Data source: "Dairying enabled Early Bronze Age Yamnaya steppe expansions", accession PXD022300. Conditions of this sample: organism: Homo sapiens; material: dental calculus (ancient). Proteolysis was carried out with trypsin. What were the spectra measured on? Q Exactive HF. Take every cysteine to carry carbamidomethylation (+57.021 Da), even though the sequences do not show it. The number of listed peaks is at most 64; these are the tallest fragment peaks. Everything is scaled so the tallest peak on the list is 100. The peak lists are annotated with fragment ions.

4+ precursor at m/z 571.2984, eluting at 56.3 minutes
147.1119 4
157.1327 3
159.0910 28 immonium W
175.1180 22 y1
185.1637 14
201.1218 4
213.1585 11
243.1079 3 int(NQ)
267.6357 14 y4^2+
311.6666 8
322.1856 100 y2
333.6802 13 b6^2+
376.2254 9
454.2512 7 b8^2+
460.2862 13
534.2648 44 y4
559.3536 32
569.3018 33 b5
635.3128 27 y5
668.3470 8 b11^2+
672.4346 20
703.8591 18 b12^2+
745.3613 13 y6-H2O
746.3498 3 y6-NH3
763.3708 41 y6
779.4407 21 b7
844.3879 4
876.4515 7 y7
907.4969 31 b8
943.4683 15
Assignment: VDRPTPLQWNQAIQTPDFR - 0.99
Chemical formula: C102H156N30O30
Precursor error: +1.8 ppm
Share of listed intensity explained: 76%
Bond coverage: 11 of 18
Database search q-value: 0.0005
Neutral mass: 2281.164 Da
Residues whose order the peaks leave open: V1-T5, W9-Q11, P16-D17